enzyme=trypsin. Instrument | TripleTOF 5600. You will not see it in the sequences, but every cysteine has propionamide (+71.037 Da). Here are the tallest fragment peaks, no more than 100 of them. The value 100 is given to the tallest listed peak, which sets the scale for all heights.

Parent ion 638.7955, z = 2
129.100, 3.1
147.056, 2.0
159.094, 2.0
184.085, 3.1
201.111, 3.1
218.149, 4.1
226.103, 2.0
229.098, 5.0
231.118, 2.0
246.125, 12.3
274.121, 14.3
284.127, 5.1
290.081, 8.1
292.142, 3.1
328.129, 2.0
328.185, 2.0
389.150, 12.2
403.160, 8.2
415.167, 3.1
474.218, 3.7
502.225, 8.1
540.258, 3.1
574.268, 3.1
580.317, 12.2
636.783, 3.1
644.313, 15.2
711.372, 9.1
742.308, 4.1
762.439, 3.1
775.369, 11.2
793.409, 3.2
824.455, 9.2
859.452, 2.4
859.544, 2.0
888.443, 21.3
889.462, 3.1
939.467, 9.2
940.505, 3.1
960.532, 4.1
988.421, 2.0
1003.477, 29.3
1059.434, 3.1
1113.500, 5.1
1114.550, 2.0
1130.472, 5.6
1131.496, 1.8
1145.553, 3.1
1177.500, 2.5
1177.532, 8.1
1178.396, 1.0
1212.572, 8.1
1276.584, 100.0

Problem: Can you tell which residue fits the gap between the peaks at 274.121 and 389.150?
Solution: The spacing of 115.029 matches aspartate (D), whose residue mass is 115.027.

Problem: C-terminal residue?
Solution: Lysine, i.e. K.

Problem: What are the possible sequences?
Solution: VCDLMAHM(+15.99)AAK (high)

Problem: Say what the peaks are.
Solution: 129.10 -> y1-18; 218.15 -> y2; 246.13 -> a2; 274.12 -> b2; 389.15 -> b3; 502.23 -> b4; 580.32 -> y6-64; 644.31 -> y6; 775.37 -> y7; 888.44 -> y8; 939.47 -> y9-64; 988.42 -> b8; 1003.48 -> y9; 1059.43 -> b9; 1130.47 -> b10; 1177.53 -> y10; 1276.58 -> precursor